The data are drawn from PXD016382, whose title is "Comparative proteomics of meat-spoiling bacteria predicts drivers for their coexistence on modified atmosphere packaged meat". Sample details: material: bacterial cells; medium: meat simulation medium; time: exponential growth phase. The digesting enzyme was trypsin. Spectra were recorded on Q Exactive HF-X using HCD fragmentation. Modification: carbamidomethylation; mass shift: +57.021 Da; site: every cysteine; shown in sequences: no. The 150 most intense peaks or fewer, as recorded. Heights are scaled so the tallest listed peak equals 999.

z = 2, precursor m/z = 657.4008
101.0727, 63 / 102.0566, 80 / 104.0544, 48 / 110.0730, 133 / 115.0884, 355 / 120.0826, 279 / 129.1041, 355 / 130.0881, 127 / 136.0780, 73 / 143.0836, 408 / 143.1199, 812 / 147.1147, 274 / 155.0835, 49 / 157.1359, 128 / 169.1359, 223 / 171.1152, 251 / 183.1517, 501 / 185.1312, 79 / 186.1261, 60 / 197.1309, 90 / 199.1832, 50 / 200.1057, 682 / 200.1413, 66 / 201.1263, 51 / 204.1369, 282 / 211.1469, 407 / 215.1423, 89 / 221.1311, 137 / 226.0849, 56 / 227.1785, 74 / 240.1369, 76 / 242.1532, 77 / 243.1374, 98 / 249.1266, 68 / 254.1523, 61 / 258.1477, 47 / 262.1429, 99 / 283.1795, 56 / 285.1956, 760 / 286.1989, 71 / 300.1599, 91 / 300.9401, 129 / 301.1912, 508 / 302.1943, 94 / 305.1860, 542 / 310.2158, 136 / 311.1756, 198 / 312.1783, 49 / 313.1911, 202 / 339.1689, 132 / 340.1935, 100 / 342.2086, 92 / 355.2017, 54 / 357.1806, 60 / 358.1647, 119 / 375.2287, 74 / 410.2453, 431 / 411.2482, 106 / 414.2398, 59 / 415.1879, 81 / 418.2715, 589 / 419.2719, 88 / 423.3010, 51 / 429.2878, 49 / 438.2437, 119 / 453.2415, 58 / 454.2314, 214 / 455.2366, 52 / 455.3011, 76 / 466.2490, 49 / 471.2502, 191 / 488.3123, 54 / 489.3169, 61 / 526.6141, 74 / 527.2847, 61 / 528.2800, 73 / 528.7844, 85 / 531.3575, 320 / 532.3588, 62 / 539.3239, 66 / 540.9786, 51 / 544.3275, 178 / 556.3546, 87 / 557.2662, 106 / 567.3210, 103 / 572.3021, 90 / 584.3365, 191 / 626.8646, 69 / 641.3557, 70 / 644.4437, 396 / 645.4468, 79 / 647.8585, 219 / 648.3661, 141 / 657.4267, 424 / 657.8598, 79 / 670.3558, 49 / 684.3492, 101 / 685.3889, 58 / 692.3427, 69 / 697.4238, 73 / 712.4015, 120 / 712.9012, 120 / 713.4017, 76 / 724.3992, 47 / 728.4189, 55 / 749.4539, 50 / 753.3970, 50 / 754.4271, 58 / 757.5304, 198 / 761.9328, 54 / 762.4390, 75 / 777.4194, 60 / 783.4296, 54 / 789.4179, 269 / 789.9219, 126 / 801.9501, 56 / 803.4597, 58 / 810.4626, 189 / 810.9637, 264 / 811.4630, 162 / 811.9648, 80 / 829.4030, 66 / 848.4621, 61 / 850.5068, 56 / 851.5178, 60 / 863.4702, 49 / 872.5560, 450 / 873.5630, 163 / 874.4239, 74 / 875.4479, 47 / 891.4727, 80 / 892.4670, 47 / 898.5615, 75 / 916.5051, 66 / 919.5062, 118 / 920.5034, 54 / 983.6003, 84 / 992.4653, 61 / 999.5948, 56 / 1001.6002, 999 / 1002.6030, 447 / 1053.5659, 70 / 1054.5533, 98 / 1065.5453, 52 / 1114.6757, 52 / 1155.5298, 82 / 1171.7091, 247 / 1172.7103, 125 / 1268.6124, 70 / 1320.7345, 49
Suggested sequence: AAGIEDILIITGK
Confidence: 90%
PTMs: none | Formula: C59H104N14O19 | Backbone bonds with an ion: 11 of 12 | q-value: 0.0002 | Taxon: Carnobacterium maltaromaticum
Fragment ions: y9 (1001.60), a4 (285.20), b3 (200.11), y4 (418.27), y3 (305.19), y8 (872.56), y9+i (1002.60), b2 (143.08), y6 (644.44), a2 (115.09), y1-H2O (129.10), y5 (531.36), y2 (204.14), y1 (147.11), y11 (1171.71), b4 (313.19), y7 (757.53), internal-IEDI (471.25), y8+i (873.56), y1-NH3 (130.09), y11+i (1172.71), internal-IED (358.16), b6 (557.27), internal-DIL (342.21), internal-GIE (300.16), y4+i (419.27), internal-GIED (415.19), imm E (102.06), y6+i (645.45), internal-AGI (242.15), a4+i (286.20), y5+i (532.36), y2-H2O (186.13), b8 (783.43), b7 (670.36)